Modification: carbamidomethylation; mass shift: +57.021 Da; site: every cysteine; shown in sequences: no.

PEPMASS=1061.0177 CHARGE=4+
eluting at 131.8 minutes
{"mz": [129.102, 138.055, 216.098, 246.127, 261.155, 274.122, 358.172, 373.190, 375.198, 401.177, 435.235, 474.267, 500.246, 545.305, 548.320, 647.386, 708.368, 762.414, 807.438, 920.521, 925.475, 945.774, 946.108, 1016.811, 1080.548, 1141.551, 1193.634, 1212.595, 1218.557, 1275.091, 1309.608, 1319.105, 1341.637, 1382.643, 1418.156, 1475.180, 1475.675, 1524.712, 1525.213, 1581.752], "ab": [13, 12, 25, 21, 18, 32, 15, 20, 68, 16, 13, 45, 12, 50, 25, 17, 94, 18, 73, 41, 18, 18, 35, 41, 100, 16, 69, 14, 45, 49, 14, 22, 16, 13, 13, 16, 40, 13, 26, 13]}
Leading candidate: VPTHIVDYSEAEQSDEQLHQEISQANVICIVYAVNNK
Chance of being right: 99%
Modifications: only the fixed ones | Chemical formula: C183H286N50O64S | Theoretical neutral mass: 4240.0383 Da | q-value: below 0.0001 | Species: Mus musculus | Observed mass: 4240.042 Da
Annotation: 261.16 -> y2, 375.20 -> y3, 474.27 -> y4, 545.31 -> y5, 708.37 -> y6, 807.44 -> y7, 920.52 -> y8, 1080.55 -> y9, 1193.63 -> y10, 435.24 -> b4, 548.32 -> b5, 647.39 -> b6, 762.41 -> b7, 925.48 -> b8, 1141.55 -> b10, 1212.60 -> b11, 1341.64 -> b12, 1218.56 -> b21^2+, 1275.09 -> b22^2+, 1382.64 -> b24^2+, 1418.16 -> b25^2+, 945.77 -> b25^3+, 1475.18 -> b26^2+, 1524.71 -> b27^2+, 1016.81 -> b27^3+, 129.10 -> y1-H2O, 358.17 -> y3-NH3, 1309.61 -> b23-H2O^2+, 216.10 -> int QS, 246.13 -> int IC-CO, 274.12 -> int IC, 373.19 -> int VIC, 401.18 -> int SQAN, 946.11 -> b25^3+ M+1, 1475.68 -> b26^2+ M+1, 1525.21 -> b27^2+ M+1

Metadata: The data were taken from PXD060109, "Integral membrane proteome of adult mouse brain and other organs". The origin of the sample is Mus musculus. The sample: genotype: wild type; material: bladder; extract: integral membrane fraction (carbonate-extracted); time: adult. Digestion enzyme: trypsin.